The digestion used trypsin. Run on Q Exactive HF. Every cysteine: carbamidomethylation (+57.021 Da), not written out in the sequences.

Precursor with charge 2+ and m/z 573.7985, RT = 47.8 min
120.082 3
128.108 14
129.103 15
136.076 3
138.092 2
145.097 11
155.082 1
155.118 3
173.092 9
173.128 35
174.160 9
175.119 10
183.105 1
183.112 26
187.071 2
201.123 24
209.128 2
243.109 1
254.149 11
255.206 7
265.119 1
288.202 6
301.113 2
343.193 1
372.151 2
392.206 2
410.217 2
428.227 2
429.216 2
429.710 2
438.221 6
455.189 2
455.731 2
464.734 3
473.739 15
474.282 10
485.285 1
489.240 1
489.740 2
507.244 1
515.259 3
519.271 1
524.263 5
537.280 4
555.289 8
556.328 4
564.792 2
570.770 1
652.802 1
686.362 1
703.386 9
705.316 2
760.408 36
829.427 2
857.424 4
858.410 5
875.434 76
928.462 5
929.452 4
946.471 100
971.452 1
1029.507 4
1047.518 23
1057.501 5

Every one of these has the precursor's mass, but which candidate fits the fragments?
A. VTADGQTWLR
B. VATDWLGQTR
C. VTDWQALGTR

Selected: A, VTADGQTWLR.

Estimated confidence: 99%
Labelled peaks: int(TA-CO) 145.10 | int(TA-H2O) 155.08 | int(TA) 173.09 | a2 173.13 | y1 175.12 | b2-H2O 183.11 | int(AD) 187.07 | b2 201.12 | b3-H2O 254.15 | y2 288.20 | int(DGQ) 301.11 | y5-H2O²⁺ 343.19 | int(ADGQ) 372.15 | y7-H2O²⁺ 429.22 | y7-NH3²⁺ 429.71 | y7²⁺ 438.22 | y8-H2O²⁺ 464.73 | y8²⁺ 473.74 | y3 474.28 | y9-H2O²⁺ 515.26 | y9²⁺ 524.26 | prec-H2O²⁺ 564.79 | y5-NH3 686.36 | y5 703.39 | y6 760.41 | y7-H2O 857.42 | y7-NH3 858.41 | y7 875.43 | y8-H2O 928.46 | y8-NH3 929.45 | y8 946.47 | y9-H2O 1029.51 | y9 1047.52